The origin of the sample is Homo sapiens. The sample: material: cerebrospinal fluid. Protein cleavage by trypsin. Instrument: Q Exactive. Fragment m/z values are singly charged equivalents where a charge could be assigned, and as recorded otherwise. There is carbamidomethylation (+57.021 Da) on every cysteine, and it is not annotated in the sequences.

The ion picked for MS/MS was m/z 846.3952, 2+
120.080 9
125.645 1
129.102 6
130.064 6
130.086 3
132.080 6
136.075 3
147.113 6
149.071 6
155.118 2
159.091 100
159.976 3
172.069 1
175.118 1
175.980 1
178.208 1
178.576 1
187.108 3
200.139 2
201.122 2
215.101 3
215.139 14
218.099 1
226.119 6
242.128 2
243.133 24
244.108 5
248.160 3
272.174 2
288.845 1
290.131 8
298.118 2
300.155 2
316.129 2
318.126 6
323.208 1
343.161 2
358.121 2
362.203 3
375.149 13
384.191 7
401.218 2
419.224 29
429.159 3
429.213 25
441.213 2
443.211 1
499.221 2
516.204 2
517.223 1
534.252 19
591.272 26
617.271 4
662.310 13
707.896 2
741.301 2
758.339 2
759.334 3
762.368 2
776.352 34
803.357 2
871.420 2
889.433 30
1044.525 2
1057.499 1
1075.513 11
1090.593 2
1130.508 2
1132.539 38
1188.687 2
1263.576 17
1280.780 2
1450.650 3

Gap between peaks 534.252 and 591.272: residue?
The spacing of 57.020 matches glycine (G), whose residue mass is 57.021.

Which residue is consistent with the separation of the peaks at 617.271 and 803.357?
The gap amounts to 186.086; the matching residue is tryptophan (W) at residue mass 186.079.

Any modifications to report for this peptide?
Yes. Modification(s): deamidation on N11.

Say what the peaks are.
147.11 = y1; 248.16 = y2; 362.20 = y3; 419.22 = y4; 534.25 = y5; 591.27 = y6; 662.31 = y7; 776.35 = y8; 889.43 = y9; 1075.51 = y10; 1132.54 = y11; 1263.58 = y12; 243.13 = b2; 429.21 = b3; 617.27 = b5; 803.36 = b6; 129.10 = y1-H2O; 130.09 = y1-NH3; 517.22 = y5-NH3; 758.34 = y8-H2O; 871.42 = y9-H2O; 1057.50 = y10-H2O; 215.14 = a2; 401.22 = a3; 172.07 = int(GN); 244.11 = int(GW); 290.13 = int(WM-CO); 298.12 = int(EW-H2O); 316.13 = int(EW); 318.13 = int(WM); 375.15 = int(WMG); 159.09 = Imm-W

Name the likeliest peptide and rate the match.
* LEWMGWINAGN[Deamidated]GNTK, confident, 99%

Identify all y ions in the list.
y1, y2, y3, y4, y5, y6, y7, y8, y9, y10, y11 and y12.

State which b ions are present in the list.
b2, b3, b5 and b6.